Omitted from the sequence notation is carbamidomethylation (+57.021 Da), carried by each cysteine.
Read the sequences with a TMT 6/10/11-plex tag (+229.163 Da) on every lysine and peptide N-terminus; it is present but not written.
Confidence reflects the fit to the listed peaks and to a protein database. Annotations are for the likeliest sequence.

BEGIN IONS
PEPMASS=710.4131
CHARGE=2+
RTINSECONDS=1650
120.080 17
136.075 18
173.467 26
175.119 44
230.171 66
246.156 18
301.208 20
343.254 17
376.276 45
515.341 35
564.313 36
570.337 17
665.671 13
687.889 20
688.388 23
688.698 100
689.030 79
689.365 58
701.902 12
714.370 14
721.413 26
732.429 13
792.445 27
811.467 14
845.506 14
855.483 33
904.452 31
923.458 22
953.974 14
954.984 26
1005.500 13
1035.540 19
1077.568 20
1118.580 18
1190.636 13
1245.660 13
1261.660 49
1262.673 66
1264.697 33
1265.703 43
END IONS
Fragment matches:
m/z 175.119: y1 +R
m/z 246.156: y2 +A
m/z 1077.568: y9
m/z 343.254: b1 +I
m/z 732.429: b4 +QNF
m/z 845.506: b5 +L
m/z 701.902: precursor-NH3^2+
m/z 120.080: imm F
m/z 230.171: tag ion
Best candidate: IQNFLVTEAR
ID confidence: 90%
Mods: only the fixed ones | Formula: C61[13C]4H107N16[15N]O18 | Theoretical neutral mass: 1418.8085 Da | Bond coverage: 5 of 9 | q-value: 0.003 | Protein's organism: Chlamydomonas reinhardtii | Measured neutral mass: 1418.812 Da

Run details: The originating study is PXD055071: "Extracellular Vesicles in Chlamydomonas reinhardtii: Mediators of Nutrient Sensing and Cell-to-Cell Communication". The sample was sourced from Chlamydomonas reinhardtii. Cells grown in TAP or nitrogen-free TAP under continuous light at 25 °C; extracellular vesicles isolated from culture medium and proteins analysed by LC-MS/MS on an Orbitrap Fusion. Sample conditions: material: extracellular vesicles from culture medium. Digestion protease: trypsin. Instrument used: Orbitrap Fusion. Fragmentation used: HCD.